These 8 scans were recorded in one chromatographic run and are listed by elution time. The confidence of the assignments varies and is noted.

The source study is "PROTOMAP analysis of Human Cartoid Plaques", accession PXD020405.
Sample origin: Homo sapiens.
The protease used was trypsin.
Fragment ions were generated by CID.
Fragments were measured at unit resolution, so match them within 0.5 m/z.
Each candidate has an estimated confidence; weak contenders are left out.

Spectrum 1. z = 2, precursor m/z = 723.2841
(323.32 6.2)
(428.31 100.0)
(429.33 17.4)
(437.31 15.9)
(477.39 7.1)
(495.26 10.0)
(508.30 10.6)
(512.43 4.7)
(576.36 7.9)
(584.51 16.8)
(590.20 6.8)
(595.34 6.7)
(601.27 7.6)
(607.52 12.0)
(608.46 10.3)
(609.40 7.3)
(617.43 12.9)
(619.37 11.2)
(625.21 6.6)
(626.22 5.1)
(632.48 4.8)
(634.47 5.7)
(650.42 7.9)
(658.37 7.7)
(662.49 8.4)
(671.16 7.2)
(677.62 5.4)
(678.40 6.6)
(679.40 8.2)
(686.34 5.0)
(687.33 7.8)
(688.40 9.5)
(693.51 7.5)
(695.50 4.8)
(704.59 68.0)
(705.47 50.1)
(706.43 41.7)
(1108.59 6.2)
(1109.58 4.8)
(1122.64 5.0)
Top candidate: no confident match
Precursor neutral mass: 1444.554 Da

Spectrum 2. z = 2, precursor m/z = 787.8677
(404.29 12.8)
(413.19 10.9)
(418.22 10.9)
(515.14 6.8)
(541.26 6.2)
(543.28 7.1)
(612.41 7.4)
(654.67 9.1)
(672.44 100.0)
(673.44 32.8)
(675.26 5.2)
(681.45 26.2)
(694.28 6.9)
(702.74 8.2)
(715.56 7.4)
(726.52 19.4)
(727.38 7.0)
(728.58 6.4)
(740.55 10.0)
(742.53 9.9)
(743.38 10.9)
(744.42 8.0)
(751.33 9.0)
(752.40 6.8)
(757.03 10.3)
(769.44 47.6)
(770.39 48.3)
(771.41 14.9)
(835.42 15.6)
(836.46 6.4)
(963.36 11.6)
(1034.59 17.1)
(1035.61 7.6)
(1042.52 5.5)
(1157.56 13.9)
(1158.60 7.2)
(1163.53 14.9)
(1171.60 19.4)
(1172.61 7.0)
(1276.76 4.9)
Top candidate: VAQLEAQC[+57.0215]QE[+14.0157]PC[+57.0215]K
Match probability: 0.75
Competing matches: something else 0.25
Precursor neutral mass: 1573.721 Da
Peak annotations: y3 +PC[+57.0215]K (404.29) | y5 +QE[+14.0157] (675.26) | y6 +C[+57.0215] (835.42) | y6 2+ (418.22) | y7 +Q (963.36) | y8 +A (1034.59) | y9 +E (1163.53) | y10 +L (1276.76) | y11 2+ +Q (702.74) | b5 (541.26) | b6 +A (612.41) | b7 +Q (740.55) | b10 +C[+57.0215]QE[+14.0157] (1171.60) | y6 isotope (836.46) | y8 isotope (1035.61) | b10 isotope (1172.61)

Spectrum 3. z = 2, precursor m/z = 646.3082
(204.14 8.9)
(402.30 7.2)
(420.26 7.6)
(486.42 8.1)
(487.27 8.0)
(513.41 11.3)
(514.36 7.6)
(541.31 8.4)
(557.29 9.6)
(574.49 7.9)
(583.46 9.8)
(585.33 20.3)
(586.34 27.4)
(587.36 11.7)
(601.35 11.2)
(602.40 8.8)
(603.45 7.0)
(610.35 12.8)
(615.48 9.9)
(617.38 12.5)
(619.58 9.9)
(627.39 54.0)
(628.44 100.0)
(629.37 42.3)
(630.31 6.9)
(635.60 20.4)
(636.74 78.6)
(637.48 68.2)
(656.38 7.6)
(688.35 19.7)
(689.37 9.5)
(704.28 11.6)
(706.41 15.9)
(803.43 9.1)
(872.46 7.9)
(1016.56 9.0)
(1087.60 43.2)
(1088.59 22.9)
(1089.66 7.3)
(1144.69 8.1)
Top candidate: KGEDGKGNGEDGK picked at isotope +1
Match probability: 0.40
Competing matches: something else 0.60
Precursor neutral mass: 1290.602 Da (M+1 peak)
Peak annotations: y2 +GK (204.14) | y6 (619.58) | b6 (615.48) | b11 (1087.60) | b12 +G (1144.69) | y6-H2O (601.35) | a4 (402.30) | parent-H2O 2+ (636.74) | b11 isotope (1088.59)

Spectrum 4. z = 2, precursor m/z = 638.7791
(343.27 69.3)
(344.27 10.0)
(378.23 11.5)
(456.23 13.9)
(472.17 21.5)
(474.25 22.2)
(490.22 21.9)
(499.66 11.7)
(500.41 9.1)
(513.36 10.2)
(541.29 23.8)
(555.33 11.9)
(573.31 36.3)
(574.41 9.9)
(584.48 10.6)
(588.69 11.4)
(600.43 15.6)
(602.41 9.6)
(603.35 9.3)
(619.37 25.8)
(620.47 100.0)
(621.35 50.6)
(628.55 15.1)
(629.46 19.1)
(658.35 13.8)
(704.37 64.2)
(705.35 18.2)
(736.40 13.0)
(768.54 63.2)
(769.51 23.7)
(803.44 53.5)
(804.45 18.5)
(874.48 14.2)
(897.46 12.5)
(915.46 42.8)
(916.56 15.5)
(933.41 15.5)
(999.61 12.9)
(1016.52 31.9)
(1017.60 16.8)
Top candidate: no peptide assigned
Precursor neutral mass: 1275.544 Da

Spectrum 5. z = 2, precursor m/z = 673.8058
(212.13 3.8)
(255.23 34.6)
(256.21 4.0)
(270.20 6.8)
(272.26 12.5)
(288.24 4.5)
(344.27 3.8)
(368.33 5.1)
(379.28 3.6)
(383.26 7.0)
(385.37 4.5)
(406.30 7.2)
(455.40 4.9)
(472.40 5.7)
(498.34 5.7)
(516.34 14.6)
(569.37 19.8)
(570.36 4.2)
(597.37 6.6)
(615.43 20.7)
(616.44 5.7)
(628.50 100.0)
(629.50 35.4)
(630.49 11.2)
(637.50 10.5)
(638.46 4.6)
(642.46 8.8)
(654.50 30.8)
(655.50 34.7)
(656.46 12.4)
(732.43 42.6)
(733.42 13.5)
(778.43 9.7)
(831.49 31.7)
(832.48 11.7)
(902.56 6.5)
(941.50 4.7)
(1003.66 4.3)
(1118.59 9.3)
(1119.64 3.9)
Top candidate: not identified
Precursor neutral mass: 1345.597 Da

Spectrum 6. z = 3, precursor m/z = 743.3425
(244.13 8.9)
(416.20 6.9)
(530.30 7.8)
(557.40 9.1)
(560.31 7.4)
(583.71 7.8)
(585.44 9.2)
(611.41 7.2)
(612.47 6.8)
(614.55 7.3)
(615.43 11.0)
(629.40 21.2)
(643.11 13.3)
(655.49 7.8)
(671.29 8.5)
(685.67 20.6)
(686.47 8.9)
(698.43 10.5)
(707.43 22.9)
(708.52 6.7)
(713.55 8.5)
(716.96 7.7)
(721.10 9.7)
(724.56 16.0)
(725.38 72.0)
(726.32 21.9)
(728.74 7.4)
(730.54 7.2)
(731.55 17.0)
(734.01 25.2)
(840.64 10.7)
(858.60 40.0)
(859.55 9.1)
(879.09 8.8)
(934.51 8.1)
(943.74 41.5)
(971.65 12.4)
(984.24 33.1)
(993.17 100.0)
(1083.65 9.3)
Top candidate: unassigned
Precursor neutral mass: 2227.006 Da

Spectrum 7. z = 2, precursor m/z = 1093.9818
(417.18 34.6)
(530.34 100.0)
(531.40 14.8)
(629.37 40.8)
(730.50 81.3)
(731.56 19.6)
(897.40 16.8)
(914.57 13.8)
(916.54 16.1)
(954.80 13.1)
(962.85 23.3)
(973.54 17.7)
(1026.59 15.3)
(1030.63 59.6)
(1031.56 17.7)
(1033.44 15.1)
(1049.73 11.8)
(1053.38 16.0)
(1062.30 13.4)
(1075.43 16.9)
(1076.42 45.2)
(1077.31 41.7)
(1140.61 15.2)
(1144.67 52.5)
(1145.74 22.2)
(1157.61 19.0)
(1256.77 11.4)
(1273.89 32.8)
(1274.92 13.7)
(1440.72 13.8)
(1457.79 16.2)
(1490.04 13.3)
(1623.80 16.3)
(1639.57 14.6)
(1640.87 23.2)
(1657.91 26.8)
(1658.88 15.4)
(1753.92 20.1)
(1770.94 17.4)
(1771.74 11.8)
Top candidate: VYC[+71.0371]DM[+15.9949]NTENGGWTVIQNR
Match probability: 0.70
Competing matches: something else 0.30
Precursor neutral mass: 2185.949 Da
Peak annotations: y3 +QNR (417.18) | y4 +I (530.34) | y5 +V (629.37) | y6 +T (730.50) | y7 +W (916.54) | y8 +G (973.54) | y9 +G (1030.63) | y10 +N (1144.67) | y11 +E (1273.89) | y16 2+ (962.85) | b7 (914.57) | b9 +EN (1157.61) | b12 +GGW (1457.79) | b14 +TV (1657.91) | b15 +I (1770.94) | y11-NH3 (1256.77) | b7-NH3 (897.40) | b8-NH3 (1026.59) | b9-NH3 (1140.61) | b12-NH3 (1440.72) | b14-H2O (1639.57) | b15-NH3 (1753.92) | y4 isotope (531.40) | y6 isotope (731.56) | y9 isotope (1031.56) | y10 isotope (1145.74) | y11 isotope (1274.92) | b14 isotope (1658.88) | b15 isotope (1771.74)

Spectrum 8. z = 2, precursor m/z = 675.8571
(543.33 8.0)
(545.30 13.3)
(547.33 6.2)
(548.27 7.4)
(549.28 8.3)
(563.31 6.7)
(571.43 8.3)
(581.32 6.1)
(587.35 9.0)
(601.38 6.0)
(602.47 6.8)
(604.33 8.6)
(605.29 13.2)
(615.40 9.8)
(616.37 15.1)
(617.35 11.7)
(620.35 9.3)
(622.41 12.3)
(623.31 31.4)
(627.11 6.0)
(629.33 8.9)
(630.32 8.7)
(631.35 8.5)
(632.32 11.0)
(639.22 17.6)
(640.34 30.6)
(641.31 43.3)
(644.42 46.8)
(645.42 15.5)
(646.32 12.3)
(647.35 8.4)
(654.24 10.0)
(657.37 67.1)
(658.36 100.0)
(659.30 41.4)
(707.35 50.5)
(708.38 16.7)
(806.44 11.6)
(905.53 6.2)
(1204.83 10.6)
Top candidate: GLFQVVSGGM[+15.9949]VLQ
Match probability: 0.99
Monoisotopic mass: 1349.7013 Da
Protein match: Complement C1q subcomponent subunit A (C1QA, P02745)
Precursor neutral mass: 1349.700 Da
Termini: one end was not made by the enzyme
Peak annotations: y5 (563.31) | y6 +G (620.35) | y7 +S (707.35) | y8 +V (806.44) | y9 +V (905.53) | b5 (545.30) | b6 +V (644.42) | y6-H2O (602.47) | a6 (616.37) | b6 isotope (645.42) | y7 isotope (708.38)